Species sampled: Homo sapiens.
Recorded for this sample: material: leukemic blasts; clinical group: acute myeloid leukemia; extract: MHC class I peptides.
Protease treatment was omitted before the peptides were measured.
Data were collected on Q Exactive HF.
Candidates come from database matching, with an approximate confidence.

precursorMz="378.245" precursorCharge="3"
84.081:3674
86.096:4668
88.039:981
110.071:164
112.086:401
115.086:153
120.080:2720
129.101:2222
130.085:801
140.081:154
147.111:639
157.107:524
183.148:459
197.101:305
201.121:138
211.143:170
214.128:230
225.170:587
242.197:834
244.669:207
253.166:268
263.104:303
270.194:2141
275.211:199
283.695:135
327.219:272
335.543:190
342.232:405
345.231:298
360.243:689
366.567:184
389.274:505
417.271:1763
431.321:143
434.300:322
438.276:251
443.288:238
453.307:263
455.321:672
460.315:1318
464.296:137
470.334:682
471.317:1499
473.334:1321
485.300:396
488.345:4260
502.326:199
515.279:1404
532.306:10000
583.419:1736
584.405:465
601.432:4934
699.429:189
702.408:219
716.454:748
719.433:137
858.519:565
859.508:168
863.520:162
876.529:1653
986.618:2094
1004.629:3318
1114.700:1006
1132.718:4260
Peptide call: RIFDLGRKK
Match probability: 0.99
Elemental formula: C51H89N17O12; Calculated mass: 1131.6877 Da; Neutral mass: 1131.713 Da; Order taken from the database: R1-I2
Ion assignments: 84.08 [immonium K-NH3] | 86.10 [immonium L/I] | 88.04 [immonium D] | 120.08 [immonium F] | 130.09 [y1-NH3] | 147.11 [y1] | 242.20 [a2] | 244.67 [y4(2+)] | 253.17 [b2-NH3] | 263.10 [internal FD] | 270.19 [b2] | 275.21 [y2] | 327.22 [internal LGR] | 342.23 [internal GRK] | 389.27 [a3] | 417.27 [b3] | 431.32 [y3] | 455.32 [internal LGRK] | 470.33 [y4-H2O] | 471.32 [y4-NH3] | 485.30 [b8-NH3(2+)] | 488.35 [y4] | 515.28 [b4-NH3] | 532.31 [b4] | 584.41 [y5-NH3] | 601.43 [y5] | 699.43 [y6-NH3] | 702.41 [b6] | 716.45 [y6] | 858.52 [b7] | 859.51 [b7 iso1] | 863.52 [y7] | 986.62 [b8] | 1132.72 [parent]